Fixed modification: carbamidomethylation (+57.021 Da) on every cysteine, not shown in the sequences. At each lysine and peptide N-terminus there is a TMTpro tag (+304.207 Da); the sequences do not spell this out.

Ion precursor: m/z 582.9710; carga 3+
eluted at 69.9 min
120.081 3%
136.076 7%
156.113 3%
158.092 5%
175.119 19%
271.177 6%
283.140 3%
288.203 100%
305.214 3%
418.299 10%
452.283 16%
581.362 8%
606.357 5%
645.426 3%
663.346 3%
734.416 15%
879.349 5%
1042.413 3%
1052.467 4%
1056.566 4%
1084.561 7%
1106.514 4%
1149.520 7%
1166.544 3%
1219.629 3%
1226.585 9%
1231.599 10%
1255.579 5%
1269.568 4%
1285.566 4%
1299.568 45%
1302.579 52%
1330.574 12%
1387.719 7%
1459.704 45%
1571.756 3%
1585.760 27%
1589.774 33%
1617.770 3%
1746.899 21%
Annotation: 175.119 (y1), 288.203 (y2), 663.346 (y5), 1166.544 (y10), 418.299 (b1), 581.362 (b2), 1084.561 (b7), 1459.704 (b10), 158.092 (y1-NH3), 271.177 (y2-NH3), 1052.467 (y9-NH3), 1149.520 (y10-NH3), 1056.566 (a7), 1746.899 (parent), 136.076 (Imm-Y), 305.214 (intact tag)
Best hit: LYPPSAEYPDLR plus a sodium ion in place of a proton (+21.982 Da), site not determined (0.40)
Precursor neutral mass: 1745.891 Da

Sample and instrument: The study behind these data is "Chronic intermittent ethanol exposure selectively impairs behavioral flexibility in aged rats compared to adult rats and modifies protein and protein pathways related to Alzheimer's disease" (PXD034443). Organism: Rattus norvegicus. The sample: material: hippocampus; time: aged (70 weeks old at start); tmt mix: ethanol gavage and water gavage rats; fraction: 1. Digest: trypsin. The instrument was Q Exactive HF.